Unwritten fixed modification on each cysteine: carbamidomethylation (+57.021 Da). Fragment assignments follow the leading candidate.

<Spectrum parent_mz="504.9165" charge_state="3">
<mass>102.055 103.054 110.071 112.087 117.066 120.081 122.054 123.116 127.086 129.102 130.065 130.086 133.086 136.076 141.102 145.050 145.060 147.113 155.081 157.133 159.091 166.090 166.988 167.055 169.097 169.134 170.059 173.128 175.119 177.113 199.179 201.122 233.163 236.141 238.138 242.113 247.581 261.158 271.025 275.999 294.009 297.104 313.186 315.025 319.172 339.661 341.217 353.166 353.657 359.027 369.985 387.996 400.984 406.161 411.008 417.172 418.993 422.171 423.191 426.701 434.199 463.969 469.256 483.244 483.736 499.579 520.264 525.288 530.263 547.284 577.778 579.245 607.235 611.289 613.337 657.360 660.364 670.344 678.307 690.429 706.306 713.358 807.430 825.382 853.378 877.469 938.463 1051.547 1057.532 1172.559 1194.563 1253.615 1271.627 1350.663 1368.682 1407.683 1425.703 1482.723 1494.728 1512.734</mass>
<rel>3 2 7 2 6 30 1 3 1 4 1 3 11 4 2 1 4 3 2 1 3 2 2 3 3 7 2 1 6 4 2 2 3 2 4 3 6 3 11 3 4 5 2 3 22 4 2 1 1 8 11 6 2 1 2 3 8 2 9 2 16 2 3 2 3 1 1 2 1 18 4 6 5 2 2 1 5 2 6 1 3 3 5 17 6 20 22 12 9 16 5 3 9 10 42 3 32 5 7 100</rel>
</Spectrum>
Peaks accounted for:
precursor: 1512.734
y12: 1368.682
y13: 1425.703
imm(F): 120.081
y3: 319.172
y5: 547.284
a8: 825.382
y10: 1172.559
y4: 434.199
y12-H2O: 1350.663
y11: 1271.627
y1: 175.119
a6: 579.245
b8: 853.378
a2: 117.066
y6: 660.364
b11: 1194.563
b6: 607.235
y7: 807.430
b2: 145.060
y10-H2O^2: 577.778
y13-H2O: 1407.683
b7: 706.306
y13^2: 713.358
y11-H2O: 1253.615
y4-NH3: 417.172
b3: 242.113
imm(R-NH3): 112.087
Candidate sequences:
- SGPVDLVFIIDGSR, carrying a calcium ion in place of two protons (+37.947 Da) at an undetermined site 90%
Taxon: Danio rerio | Measured neutral mass: 1511.728 Da

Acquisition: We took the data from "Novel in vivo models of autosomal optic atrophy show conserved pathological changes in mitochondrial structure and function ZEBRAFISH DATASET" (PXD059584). Sample from Danio rerio. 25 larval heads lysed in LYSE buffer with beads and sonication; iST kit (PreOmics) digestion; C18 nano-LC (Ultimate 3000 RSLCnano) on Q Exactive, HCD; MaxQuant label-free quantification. Sample conditions: material: larval heads. The sample was digested using trypsin. The measurements were made on Q Exactive. Processing: isotope clusters collapsed and converted to charge 1; other peaks left as measured.